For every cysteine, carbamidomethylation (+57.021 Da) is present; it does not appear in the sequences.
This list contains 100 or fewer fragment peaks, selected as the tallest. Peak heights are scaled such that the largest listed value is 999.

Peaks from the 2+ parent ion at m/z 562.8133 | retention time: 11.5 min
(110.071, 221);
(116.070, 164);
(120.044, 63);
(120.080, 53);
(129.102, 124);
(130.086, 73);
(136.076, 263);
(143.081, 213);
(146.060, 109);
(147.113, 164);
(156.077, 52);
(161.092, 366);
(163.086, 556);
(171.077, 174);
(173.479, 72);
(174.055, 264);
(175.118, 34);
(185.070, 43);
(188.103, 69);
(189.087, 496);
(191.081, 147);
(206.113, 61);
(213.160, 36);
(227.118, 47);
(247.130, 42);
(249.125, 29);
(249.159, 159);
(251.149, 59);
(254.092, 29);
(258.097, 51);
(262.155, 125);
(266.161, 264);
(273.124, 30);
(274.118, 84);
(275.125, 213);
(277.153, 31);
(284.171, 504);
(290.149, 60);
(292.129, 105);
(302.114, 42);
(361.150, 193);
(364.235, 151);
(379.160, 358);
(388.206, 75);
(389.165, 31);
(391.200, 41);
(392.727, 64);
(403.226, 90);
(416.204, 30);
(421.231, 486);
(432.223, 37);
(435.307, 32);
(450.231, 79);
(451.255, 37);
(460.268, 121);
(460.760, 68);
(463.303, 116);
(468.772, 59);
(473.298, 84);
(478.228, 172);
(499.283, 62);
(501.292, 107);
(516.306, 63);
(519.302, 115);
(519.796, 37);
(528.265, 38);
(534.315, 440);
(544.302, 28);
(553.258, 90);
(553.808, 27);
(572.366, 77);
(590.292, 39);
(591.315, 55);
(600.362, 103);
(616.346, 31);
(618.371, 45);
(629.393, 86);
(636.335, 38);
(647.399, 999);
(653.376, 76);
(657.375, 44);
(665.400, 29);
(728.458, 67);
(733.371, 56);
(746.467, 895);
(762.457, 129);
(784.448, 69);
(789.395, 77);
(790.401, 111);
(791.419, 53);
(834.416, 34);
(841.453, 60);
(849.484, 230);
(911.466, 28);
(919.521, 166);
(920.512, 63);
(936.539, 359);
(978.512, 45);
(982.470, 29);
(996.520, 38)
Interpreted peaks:
110.071,imm. H
129.102,y1-18
130.086,y1-17
147.113,y1
161.092,a2
171.077,b2-18
189.087,b2
213.160,internal VI
247.130,internal HH-28
251.149,internal LH
262.155,internal W(+3.99)V-28
266.161,y2-18
274.118,internal TW(+3.99)-18
275.125,internal HH
284.171,y2
290.149,internal W(+3.99)V
292.129,internal TW(+3.99)
361.150,b3-18
364.235,internal ILH
379.160,b3
388.206,internal LHH
391.200,internal TW(+3.99)V
421.231,y3
450.231,a4
463.303,internal VILH
468.772,y7^2
478.228,b4
501.292,internal ILHH
516.306,y4-18
519.302,y8^2
534.315,y4
553.808,precursor-18^2
591.315,b5
647.399,y5
746.467,y6
841.453,b7
919.521,y7-17
936.539,y7
978.512,b8
Likeliest peptide: STW(+3.99)VILHHK
Est. probability: 0.90
Mods: oxidation to kynurenine on W3; Elemental formula: C52H81N15O13; Theoretical neutral mass: 1123.6138 Da; Error: -1.6 ppm; Explained intensity: 62%; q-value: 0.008; Taxon: Mus musculus; Precursor neutral mass: 1123.612 Da; Residues whose order the peaks leave open: none

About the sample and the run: Source species: Mus musculus. The sample: material: liver tissue; health: tumour-adjacent tissue. Enzyme: trypsin. The instrument in this experiment was Orbitrap Fusion; ions were fragmented by HCD.